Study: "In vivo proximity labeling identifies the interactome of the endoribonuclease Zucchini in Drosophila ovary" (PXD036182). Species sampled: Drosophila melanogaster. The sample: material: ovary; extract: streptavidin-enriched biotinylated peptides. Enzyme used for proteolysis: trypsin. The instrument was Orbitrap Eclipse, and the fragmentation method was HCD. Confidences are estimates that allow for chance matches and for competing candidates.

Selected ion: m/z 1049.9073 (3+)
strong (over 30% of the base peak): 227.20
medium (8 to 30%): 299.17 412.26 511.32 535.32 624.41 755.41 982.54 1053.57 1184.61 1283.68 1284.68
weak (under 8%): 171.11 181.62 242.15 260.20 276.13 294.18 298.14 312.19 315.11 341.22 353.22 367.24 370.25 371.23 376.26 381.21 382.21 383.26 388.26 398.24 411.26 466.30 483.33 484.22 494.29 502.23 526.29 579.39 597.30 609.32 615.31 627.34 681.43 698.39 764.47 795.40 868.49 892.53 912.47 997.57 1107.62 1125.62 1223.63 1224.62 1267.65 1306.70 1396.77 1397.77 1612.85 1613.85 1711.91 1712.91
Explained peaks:
m/z 260.20: y2 +LK
m/z 388.26: y3 +Q
m/z 535.32: y4 +F
m/z 698.39: y5 +Y
m/z 755.41: y6 +G
m/z 868.49: y7 +L
m/z 982.54: y8 +N
m/z 1053.57: y9 +A
m/z 1184.61: y10 +M
m/z 1283.68: y11 +V
m/z 1396.77: y12 +I
m/z 1612.85: y14 +DT
m/z 1711.91: y15 +V
m/z 171.11: b2 +GL
m/z 299.17: b3 +Q
m/z 412.26: b4 +L
m/z 511.32: b5 +V
m/z 624.41: b6 +L
m/z 681.43: b7 +G
m/z 997.57: b10 +TQS
m/z 1125.62: b11 +Q
m/z 370.25: y3-H2O
m/z 371.23: y3-NH3
m/z 494.29: b5-NH3
m/z 764.47: b8-H2O
m/z 892.53: b9-H2O
m/z 1107.62: b11-H2O
m/z 1306.70: b13-NH3
m/z 483.33: a5
m/z 242.15: LQ internal
m/z 276.13: FQ internal
m/z 294.18: PTL-H2O internal
m/z 312.19: PTL internal
m/z 341.22: QLV internal
m/z 383.26: LVLG internal
m/z 411.26: PTLV internal
m/z 526.29: PTLVD internal
m/z 627.34: PTLVDT internal
m/z 1284.68: y11 isotope
m/z 1397.77: y12 isotope
m/z 1712.91: y15 isotope
Likeliest peptide: GLQLVLGTQSQPTLVDTIVMANLGYFQLK (prob. 99%)
Modified residues: none | Molecular formula: C143H235N35O42S | Monoisotopic mass: 3146.7050 Da | Intensity explained: 63% | Backbone bonds with an ion: 21 of 28 | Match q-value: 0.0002 | Protein match: UDP-glucose:glycoprotein glucosyltransferase (Uggt, Q09332) | Location: 1109-1137 | Taxon: Drosophila melanogaster